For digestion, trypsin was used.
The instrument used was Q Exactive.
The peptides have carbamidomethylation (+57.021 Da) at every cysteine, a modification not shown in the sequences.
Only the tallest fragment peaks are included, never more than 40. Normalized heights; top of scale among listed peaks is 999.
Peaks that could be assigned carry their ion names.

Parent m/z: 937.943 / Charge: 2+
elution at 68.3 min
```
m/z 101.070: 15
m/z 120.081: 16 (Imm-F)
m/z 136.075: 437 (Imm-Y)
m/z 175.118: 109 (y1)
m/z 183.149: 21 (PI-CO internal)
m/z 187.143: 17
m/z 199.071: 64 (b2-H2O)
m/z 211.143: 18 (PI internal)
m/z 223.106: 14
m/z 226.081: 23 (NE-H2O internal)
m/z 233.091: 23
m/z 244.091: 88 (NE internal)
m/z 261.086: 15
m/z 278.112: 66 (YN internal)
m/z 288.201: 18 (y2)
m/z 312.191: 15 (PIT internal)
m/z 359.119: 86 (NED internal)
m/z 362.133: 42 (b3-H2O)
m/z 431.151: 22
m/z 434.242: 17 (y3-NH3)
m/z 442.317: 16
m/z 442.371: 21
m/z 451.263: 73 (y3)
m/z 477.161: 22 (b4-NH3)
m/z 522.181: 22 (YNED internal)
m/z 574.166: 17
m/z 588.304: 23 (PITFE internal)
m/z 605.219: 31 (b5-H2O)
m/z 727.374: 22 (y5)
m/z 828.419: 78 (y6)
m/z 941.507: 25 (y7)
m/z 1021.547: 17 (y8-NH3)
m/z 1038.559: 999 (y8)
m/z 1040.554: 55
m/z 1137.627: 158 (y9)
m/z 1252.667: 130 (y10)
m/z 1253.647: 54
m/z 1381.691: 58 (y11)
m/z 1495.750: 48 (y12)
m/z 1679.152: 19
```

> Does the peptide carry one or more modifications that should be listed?
No, none to report.

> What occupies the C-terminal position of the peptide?
Arginine, symbol R.

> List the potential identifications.
ESYNEDVPITFEYLR
P(correct): 99%

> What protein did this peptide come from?
Uncharacterized AAA domain-containing protein ycf46 (HMPREF9195_01322, A0AA87NQT6, Treponema medium), residues 260 to 274.

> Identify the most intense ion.
mz=1038.559; ion=y8; description=the last 8 residues (PITFEYLR), charge 1+

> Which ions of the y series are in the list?
y1, y2, y3, y5, y6, y7, y8, y9, y10, y11 and y12.